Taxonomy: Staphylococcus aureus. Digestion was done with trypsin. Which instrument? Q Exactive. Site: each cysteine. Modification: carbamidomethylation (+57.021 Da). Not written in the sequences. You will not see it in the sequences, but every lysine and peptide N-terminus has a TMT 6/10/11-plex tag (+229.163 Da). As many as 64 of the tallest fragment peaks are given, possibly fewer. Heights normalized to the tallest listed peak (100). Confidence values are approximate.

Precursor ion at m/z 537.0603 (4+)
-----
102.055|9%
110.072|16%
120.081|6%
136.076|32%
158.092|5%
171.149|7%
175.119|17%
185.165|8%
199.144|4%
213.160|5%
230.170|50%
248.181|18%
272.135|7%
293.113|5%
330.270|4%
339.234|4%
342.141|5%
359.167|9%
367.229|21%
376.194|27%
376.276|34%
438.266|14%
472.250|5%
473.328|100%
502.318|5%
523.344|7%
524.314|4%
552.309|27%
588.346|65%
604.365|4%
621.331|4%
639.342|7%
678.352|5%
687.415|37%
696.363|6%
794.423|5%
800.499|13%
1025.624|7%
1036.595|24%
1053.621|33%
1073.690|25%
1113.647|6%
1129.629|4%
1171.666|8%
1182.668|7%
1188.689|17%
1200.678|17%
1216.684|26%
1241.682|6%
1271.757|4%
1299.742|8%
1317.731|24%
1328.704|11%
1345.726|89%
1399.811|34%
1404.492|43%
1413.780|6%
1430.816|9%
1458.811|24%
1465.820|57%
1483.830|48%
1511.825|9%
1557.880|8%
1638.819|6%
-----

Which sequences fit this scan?
  HANSGKYEIVVLSNR [99%]

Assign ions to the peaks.
175.119 -> y(1); 376.194 -> y(3); 588.346 -> y(5); 687.415 -> y(6); 800.499 -> y(7); 367.229 -> b(1); 438.266 -> b(2); 552.309 -> b(3); 639.342 -> b(4); 696.363 -> b(5); 1053.621 -> b(6); 1216.684 -> b(7); 1345.726 -> b(8); 1458.811 -> b(9); 1557.880 -> b(10); 158.092 -> y(1)-NH3; 272.135 -> y(2)-NH3; 359.167 -> y(3)-NH3; 472.250 -> y(4)-NH3; 621.331 -> b(4)-H2O; 678.352 -> b(5)-H2O; 1036.595 -> b(6)-NH3; 1328.704 -> b(8)-NH3; 339.234 -> a(1); 524.314 -> a(3); 1025.624 -> a(6); 1188.689 -> a(7); 1317.731 -> a(8); 1430.816 -> a(9); 171.149 -> int VV-CO; 185.165 -> int IV-CO; 199.144 -> int VV; 213.160 -> int IV; 293.113 -> int YE; 502.318 -> int SGK; 102.055 -> Imm-E; 110.072 -> Imm-H; 136.076 -> Imm-Y; 230.170 -> whole tag

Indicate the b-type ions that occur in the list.
b1, b2, b3, b4, b5, b6, b7, b8, b9 and b10.

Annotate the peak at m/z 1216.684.
What appears at m/z 1216.684 is b(7), namely the first 7 residues (HANSGKY), charge 1+.

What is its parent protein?
Universal stress protein (G0Y27_03615, A0A6G4Q1C0), residues 94 to 108; number of other genes with the same peptide: 3.